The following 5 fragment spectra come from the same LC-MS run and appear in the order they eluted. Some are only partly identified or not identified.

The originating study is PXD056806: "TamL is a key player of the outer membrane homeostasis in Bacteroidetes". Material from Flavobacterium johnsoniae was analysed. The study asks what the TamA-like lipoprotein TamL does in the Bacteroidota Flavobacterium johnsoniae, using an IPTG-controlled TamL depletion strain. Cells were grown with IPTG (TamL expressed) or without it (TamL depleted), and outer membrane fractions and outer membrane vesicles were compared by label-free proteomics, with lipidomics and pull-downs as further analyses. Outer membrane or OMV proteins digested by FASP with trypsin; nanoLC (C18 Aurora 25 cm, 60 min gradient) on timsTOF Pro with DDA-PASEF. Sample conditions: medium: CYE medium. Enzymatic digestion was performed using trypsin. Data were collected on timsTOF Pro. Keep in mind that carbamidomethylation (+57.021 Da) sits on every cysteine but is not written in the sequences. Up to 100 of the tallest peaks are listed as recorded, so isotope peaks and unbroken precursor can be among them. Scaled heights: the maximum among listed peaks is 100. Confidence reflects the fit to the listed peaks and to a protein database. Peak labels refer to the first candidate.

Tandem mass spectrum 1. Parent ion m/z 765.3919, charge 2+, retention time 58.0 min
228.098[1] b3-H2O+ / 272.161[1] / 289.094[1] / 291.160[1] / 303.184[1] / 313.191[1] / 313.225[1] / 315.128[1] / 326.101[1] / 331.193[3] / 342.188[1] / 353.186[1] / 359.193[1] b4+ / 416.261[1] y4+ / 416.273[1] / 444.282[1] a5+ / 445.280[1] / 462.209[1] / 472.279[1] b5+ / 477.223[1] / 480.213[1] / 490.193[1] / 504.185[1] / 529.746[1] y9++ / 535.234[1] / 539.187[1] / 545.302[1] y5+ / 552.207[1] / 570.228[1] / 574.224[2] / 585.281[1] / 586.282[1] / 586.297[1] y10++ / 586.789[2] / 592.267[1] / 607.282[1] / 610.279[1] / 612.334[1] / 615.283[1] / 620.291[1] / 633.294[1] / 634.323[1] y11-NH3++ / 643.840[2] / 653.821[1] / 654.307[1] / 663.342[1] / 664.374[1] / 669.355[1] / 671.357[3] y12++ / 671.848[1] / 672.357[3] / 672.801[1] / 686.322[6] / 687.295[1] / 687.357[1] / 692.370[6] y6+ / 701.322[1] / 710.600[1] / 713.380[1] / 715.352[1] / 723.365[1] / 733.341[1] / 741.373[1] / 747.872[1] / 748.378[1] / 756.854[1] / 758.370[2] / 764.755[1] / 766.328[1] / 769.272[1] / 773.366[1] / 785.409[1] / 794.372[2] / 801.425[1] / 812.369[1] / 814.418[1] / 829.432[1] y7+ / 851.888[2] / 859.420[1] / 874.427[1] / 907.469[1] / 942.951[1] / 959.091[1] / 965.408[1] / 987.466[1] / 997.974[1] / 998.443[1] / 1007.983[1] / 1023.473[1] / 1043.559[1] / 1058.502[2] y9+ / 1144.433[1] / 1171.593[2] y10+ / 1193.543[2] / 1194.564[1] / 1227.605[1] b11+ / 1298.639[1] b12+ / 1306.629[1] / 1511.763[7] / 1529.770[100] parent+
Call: STGLLNDHFELAGR
Certainty: 90%
Competing matches: nothing close
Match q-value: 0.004

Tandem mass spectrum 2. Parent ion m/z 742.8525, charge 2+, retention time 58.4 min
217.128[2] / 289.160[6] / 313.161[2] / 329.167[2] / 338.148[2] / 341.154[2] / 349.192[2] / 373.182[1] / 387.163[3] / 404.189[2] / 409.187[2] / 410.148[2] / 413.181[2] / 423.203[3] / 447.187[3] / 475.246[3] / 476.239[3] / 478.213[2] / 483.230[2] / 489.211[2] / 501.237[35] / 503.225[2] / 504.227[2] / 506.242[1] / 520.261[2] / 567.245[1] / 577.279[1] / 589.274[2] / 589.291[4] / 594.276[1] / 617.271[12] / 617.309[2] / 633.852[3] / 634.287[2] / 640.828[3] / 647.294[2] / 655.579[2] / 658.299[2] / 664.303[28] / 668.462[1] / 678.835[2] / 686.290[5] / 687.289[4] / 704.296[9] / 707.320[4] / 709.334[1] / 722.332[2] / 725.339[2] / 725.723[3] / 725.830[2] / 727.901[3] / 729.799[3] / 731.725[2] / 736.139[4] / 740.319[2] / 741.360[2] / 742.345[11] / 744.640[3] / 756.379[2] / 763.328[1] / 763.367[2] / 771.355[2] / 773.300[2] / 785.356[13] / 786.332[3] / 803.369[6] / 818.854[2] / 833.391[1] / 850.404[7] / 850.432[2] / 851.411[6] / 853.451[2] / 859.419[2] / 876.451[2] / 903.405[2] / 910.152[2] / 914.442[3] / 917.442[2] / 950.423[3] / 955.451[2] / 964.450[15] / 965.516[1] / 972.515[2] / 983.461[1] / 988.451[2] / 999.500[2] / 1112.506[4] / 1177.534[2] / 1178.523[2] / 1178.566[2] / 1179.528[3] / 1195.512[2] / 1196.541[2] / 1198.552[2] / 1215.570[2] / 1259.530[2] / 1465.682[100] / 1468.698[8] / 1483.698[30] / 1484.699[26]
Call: unknown

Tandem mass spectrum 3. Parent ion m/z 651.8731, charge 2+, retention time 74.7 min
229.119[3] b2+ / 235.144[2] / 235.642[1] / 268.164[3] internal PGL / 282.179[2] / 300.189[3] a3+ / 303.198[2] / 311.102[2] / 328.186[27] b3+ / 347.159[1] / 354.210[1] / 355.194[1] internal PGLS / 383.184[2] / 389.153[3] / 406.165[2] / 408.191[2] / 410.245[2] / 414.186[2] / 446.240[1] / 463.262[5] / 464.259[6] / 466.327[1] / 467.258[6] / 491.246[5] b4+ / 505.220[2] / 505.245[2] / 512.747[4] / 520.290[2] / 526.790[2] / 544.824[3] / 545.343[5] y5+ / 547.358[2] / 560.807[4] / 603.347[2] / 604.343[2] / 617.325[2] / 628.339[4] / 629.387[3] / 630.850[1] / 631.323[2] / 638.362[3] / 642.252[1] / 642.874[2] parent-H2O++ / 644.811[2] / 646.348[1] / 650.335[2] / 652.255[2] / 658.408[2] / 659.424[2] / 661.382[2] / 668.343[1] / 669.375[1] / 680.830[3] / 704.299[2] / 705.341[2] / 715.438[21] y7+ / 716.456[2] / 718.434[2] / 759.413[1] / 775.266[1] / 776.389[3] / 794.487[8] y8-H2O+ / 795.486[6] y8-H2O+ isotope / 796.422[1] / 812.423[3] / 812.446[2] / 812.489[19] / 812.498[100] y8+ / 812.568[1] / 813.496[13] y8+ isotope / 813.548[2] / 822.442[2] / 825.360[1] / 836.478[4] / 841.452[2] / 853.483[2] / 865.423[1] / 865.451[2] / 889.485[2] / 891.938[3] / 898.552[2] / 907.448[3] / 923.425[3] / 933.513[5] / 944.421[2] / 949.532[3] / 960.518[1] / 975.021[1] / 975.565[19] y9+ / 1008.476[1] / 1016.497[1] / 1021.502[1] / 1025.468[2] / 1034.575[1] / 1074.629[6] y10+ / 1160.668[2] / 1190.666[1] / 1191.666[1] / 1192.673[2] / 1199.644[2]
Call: LDVYPGLSLGLR
Certainty: 85%
Competing matches: nothing close
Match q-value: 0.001

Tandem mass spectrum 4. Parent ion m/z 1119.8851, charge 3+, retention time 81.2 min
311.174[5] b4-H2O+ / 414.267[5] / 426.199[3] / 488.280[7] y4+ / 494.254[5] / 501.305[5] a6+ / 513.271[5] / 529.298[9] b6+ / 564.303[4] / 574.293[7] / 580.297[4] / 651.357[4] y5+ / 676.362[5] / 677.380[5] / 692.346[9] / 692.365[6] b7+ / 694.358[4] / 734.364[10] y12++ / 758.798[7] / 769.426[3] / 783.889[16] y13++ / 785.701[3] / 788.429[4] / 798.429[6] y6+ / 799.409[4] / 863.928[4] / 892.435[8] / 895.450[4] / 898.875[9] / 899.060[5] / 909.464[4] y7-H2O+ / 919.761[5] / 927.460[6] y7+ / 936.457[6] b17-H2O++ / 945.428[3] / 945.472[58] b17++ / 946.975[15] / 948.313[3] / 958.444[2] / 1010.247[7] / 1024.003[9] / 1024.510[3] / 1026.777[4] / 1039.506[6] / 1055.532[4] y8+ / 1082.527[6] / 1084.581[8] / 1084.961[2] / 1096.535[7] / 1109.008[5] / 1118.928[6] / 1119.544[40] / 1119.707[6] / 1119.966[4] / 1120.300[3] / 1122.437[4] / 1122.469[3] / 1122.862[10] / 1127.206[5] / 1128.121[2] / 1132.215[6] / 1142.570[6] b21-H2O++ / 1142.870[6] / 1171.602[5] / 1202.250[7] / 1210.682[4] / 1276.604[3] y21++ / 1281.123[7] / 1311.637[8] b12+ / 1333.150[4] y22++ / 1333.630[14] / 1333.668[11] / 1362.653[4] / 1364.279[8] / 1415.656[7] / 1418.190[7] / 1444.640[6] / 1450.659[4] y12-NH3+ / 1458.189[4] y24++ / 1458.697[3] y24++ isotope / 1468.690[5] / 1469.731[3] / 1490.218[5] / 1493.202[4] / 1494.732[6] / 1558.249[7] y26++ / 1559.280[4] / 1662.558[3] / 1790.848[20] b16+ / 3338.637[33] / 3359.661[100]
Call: AGLSLSYLDDYLNHN(deam)IVPESVQEFYNLNK with an M+1 precursor
Certainty: 55%
Competing matches: AGLSLSYLDDYLN(deam)HNIVPESVQEFYNLNK with an M+1 precursor 35%

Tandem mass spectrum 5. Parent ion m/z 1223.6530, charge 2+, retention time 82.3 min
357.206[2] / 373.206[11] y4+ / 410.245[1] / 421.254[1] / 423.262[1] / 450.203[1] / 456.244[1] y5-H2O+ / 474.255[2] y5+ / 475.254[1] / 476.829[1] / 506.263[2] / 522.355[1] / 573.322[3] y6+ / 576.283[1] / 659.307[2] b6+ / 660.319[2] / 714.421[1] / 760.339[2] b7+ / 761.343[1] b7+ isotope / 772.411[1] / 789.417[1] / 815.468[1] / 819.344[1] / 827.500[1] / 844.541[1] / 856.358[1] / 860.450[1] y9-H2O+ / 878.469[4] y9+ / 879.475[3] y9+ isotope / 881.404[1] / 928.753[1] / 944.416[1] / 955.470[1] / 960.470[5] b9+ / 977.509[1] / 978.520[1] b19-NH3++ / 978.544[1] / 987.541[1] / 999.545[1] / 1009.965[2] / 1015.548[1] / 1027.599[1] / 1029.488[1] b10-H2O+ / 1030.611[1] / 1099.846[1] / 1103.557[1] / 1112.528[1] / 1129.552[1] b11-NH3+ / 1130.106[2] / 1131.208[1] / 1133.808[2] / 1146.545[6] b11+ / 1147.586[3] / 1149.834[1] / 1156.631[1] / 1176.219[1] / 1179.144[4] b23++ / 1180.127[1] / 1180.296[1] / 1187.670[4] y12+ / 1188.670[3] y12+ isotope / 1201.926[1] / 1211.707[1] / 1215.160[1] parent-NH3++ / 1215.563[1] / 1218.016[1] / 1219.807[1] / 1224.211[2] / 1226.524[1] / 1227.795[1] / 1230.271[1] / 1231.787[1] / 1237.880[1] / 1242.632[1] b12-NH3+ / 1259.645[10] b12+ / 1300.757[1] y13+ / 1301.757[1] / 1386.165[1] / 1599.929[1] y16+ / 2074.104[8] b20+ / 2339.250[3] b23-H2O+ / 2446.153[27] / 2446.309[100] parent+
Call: TADEKNTSLSVLPIVGTFVTPSVA
Certainty: 90%
Competing matches: nothing close
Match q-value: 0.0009